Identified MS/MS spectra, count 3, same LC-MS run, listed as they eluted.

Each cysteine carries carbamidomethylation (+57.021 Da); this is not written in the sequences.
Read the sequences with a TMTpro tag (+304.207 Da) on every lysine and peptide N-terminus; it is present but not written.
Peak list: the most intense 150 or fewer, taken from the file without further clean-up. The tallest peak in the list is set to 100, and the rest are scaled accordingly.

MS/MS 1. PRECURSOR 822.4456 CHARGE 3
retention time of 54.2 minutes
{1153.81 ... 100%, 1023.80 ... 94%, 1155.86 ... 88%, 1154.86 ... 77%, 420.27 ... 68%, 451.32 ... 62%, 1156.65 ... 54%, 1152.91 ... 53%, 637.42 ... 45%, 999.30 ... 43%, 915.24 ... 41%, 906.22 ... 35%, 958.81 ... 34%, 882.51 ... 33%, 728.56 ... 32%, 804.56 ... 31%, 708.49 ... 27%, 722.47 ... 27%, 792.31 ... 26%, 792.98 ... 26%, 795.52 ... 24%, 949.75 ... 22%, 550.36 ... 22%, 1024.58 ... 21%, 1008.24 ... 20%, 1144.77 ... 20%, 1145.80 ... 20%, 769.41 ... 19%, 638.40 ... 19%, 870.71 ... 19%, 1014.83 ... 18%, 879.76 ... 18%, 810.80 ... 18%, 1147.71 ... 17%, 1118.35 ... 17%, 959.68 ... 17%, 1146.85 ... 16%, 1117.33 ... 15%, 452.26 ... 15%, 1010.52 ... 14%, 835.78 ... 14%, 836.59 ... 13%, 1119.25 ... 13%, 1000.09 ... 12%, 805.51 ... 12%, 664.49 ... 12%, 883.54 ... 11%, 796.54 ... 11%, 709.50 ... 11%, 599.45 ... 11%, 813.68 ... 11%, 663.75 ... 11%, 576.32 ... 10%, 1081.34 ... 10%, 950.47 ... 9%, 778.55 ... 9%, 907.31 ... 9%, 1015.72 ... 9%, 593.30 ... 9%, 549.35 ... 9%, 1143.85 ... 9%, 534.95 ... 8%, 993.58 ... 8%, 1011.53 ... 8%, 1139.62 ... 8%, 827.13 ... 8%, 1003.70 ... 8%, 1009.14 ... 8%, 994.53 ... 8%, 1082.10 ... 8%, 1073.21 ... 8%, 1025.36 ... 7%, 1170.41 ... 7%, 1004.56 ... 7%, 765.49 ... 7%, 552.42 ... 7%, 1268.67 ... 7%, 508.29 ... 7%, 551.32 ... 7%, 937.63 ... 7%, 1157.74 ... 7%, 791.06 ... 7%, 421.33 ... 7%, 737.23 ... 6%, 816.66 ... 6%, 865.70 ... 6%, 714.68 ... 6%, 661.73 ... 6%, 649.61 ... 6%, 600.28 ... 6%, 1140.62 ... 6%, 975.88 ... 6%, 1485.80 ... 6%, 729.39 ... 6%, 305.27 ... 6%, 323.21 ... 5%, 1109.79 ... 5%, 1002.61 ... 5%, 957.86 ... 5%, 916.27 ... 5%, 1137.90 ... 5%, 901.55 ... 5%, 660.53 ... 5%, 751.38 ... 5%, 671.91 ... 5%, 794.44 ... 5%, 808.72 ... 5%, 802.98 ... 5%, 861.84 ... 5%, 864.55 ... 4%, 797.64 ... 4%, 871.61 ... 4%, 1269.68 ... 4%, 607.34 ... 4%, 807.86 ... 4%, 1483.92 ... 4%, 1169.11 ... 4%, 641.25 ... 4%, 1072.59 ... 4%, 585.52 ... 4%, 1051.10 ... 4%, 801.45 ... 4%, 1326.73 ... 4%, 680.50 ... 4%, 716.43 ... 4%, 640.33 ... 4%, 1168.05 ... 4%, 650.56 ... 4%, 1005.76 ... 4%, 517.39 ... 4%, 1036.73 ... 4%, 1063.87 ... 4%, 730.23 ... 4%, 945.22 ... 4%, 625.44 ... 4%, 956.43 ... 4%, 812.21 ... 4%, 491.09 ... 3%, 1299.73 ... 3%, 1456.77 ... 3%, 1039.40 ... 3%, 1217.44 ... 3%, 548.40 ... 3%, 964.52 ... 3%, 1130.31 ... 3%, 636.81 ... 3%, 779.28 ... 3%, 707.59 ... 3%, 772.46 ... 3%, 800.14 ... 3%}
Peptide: N(+0.98)EKSEEEQSSASVK, good
Molecular formula: C85[13C]21H176N20[15N]6O39
Backbone bonds with an ion: 12 of 13
Source protein: Heterogeneous nuclear ribonucleoprotein C (Hnrnpc, G3V9R8)
Neutral mass: 2464.315 Da
Order taken from the database: K3-S4
Fragment ions:
420.27 → b(1)
421.33 → b(1) 13C
451.32 → y(1)
452.26 → y(1) 13C
534.95 → b(4) 2+
549.35 → b(2)
550.36 → y(2)
551.32 → y(2) 13C
599.45 → b(5) 2+
637.42 → y(3)
638.40 → y(3) 13C
708.49 → y(4)
709.50 → y(4) 13C
728.56 → b(7) 2+
792.31 → b(8) 2+
795.52 → y(5)
796.54 → y(5) 13C
827.13 → b(9)-H2O 2+
835.78 → b(9) 2+
864.55 → y(6)-H2O
879.76 → b(10) 2+
882.51 → y(6)
883.54 → y(6) 13C
915.24 → b(11) 2+
958.81 → b(12) 2+ or y(12) 2+
964.52 → b(3)-NH3
993.58 → y(7)-NH3
1008.24 → b(13) 2+
1010.52 → y(7)
1011.53 → y(7) 13C
1023.80 → y(13) 2+
1139.62 → y(8)
1140.62 → y(8) 13C
1268.67 → y(9)
1269.68 → y(9) 13C
1326.73 → b(6)

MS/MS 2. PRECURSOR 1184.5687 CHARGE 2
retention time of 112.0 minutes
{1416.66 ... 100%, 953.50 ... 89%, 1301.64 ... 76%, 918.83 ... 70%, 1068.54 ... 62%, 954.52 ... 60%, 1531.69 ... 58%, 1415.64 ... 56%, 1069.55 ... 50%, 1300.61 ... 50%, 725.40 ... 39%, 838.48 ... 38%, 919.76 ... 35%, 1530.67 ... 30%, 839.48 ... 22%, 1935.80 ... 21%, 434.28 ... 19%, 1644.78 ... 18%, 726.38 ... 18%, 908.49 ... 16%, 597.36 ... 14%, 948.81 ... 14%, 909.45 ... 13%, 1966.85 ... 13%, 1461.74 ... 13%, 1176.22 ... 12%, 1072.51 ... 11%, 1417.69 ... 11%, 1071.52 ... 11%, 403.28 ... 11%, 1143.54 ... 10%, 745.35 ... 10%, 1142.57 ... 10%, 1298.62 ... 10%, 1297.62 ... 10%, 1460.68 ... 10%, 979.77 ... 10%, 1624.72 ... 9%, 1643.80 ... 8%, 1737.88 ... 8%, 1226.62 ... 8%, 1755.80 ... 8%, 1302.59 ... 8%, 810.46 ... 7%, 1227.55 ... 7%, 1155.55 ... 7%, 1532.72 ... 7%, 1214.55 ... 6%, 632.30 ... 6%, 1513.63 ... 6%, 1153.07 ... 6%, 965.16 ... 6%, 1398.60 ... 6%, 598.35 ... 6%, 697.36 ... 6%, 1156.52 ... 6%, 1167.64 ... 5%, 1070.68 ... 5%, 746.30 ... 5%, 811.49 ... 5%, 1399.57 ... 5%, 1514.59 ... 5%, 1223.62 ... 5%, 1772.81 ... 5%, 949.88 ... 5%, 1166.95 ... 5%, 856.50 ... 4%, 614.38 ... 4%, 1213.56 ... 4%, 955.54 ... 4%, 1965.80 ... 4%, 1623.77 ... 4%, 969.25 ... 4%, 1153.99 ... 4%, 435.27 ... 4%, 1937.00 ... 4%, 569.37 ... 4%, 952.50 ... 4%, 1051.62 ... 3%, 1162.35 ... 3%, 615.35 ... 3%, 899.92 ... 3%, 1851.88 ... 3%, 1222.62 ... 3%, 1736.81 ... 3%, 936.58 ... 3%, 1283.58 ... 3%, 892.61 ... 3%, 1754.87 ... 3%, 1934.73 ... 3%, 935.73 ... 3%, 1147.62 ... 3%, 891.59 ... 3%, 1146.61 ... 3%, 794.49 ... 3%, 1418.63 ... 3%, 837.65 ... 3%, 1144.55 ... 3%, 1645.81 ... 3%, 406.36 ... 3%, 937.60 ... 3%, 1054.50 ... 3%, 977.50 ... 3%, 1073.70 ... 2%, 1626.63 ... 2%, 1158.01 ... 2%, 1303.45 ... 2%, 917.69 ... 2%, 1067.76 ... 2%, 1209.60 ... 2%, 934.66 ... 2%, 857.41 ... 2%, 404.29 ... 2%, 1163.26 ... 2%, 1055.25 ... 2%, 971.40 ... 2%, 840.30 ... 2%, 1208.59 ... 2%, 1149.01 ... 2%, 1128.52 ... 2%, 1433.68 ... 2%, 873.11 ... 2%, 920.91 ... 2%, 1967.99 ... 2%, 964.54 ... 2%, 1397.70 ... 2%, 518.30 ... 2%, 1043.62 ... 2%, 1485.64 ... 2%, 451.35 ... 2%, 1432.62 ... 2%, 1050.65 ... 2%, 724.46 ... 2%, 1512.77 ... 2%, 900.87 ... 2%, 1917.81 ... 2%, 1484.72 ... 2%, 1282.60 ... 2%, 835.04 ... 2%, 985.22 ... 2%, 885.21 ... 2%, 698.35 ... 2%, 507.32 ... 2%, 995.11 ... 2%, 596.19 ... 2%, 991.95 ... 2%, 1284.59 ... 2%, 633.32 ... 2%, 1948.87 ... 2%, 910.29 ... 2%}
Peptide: EYQLN(+0.98)DSAAYYLNDLDR, firm
Molecular formula: C98[13C]7H155N23[15N]2O37
Backbone bonds with an ion: 14 of 16
Neutral mass: 2367.123 Da
Order taken from the database: L15-R17
Fragment ions:
403.28 → y(3)
404.29 → y(3) 13C
406.36 → a(1)
434.28 → b(1)
435.27 → b(1) 13C
518.30 → y(4)
569.37 → a(2)
597.36 → b(2)
598.35 → b(2) 13C
614.38 → y(5)-H2O
632.30 → y(5)
633.32 → y(5) 13C
697.36 → a(3)
725.40 → b(3)
726.38 → b(3) 13C
745.35 → y(6)
746.30 → y(6) 13C
810.46 → a(4)
838.48 → b(4)
839.48 → b(4) 13C
908.49 → y(7)
936.58 → b(5)-NH3
953.50 → b(5)
954.52 → b(5) 13C
1051.62 → b(6)-NH3
1054.50 → y(8)-NH3
1068.54 → b(6)
1069.55 → b(6) 13C
1071.52 → y(8)
1142.57 → y(9)
1155.55 → b(7)
1156.52 → b(7) 13C
1208.59 → b(8)-H2O
1209.60 → b(8)-NH3
1213.56 → y(10)
1226.62 → b(8)
1227.55 → b(8) 13C
1282.60 → y(11)-H2O
1283.58 → y(11)-NH3
1284.59 → y(11)-NH3 13C
1297.62 → b(9)
1298.62 → b(9) 13C
1300.61 → y(11)
1397.70 → y(12)-H2O
1398.60 → y(12)-NH3
1399.57 → y(12)-NH3 13C
1415.64 → y(12)
1460.68 → b(10)
1513.63 → y(13)-NH3
1514.59 → y(13)-NH3 13C
1530.67 → y(13)
1623.77 → b(11)
1643.80 → y(14)
1736.81 → b(12)
1754.87 → y(15)-NH3
1948.87 → b(14)-NH3

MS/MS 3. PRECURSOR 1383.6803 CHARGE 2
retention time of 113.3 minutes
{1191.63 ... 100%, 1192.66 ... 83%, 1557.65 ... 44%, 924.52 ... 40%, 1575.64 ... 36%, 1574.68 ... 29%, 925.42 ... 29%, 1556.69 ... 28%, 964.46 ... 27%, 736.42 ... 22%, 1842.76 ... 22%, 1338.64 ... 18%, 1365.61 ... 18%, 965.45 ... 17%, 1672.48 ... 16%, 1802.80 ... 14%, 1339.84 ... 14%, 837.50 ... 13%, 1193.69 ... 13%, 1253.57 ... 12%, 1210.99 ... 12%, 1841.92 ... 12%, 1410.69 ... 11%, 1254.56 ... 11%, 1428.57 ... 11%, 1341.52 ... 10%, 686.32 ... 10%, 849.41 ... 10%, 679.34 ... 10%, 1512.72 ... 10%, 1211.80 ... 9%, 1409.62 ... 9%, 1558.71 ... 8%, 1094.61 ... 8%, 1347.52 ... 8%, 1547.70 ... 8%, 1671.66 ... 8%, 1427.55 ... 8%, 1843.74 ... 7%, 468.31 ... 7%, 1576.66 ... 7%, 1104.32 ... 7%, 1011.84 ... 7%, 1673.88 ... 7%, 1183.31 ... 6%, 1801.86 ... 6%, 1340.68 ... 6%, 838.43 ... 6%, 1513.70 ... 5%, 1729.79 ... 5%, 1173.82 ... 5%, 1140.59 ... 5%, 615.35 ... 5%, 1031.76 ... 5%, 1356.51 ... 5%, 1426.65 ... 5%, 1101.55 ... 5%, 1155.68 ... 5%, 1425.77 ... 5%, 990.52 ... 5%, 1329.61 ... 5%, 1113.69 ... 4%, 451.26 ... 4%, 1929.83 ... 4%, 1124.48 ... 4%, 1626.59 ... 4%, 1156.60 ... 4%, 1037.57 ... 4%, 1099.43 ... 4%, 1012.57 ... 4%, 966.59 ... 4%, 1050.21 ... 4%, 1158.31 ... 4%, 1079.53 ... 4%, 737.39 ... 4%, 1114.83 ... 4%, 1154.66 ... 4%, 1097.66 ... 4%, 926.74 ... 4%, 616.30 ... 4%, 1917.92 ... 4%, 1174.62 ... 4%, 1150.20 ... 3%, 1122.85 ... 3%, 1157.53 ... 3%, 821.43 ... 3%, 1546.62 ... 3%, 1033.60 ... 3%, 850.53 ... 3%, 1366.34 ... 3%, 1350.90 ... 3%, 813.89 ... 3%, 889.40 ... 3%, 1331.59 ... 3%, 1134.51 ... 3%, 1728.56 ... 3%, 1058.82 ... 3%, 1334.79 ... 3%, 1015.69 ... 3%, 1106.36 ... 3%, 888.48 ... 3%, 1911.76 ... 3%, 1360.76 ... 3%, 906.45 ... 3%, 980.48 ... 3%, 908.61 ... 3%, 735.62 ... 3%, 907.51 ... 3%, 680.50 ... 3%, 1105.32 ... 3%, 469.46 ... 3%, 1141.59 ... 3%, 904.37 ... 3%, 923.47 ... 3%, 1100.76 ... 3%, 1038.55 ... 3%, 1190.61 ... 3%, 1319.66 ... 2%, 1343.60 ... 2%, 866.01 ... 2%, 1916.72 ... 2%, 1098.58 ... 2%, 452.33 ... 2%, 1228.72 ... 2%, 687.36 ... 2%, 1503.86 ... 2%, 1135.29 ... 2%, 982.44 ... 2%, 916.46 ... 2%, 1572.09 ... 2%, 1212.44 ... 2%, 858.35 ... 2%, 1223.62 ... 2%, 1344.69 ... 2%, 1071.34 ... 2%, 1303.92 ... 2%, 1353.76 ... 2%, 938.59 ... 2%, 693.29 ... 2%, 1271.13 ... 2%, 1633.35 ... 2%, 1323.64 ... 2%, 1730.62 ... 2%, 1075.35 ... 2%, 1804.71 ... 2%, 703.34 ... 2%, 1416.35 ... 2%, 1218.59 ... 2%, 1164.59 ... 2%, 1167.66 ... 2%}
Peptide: YFAYDCESSFPGISTGPMK isolated at M+1, firm
Molecular formula: C113[13C]14H187N23[15N]4O37S2
Backbone bonds with an ion: 17 of 18
Neutral mass: 2765.346 Da (M+1 peak)
Order taken from the database: P17-M18
Fragment ions:
451.26 → y(1)
468.31 → b(1)
469.46 → b(1) 13C
615.35 → b(2)
679.34 → y(3)
680.50 → y(3) 13C
686.32 → b(3)
687.36 → b(3) 13C
736.42 → y(4)
737.39 → y(4) 13C
837.50 → y(5)
838.43 → y(5) 13C
849.41 → b(4)
850.53 → b(4) 13C
924.52 → y(6)
925.42 → y(6) 13C
964.46 → b(5)
965.45 → b(5) 13C
1037.57 → y(7)
1038.55 → y(7) 13C
1094.61 → y(8)
1124.48 → b(6)
1191.63 → y(9)
1192.66 → y(9) 13C
1253.57 → b(7)
1254.56 → b(7) 13C
1338.64 → y(10)
1339.84 → y(10) 13C
1409.62 → b(9)-H2O
1425.77 → y(11)
1426.65 → y(11) 13C
1427.55 → b(9)
1512.72 → y(12)
1513.70 → y(12) 13C
1556.69 → b(10)-H2O
1557.65 → b(10)-NH3
1558.71 → b(10)-NH3 13C
1574.68 → b(10)
1575.64 → b(10) 13C
1671.66 → b(11)
1801.86 → y(14)
1841.92 → b(13)

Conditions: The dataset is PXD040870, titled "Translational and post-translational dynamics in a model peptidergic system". The origin of the sample is Rattus norvegicus. Peptides were produced with trypsin as the protease. MS2 spectra: CID, acquired on Orbitrap Fusion Lumos. Fragment masses are of low resolution, good to about 0.5 m/z.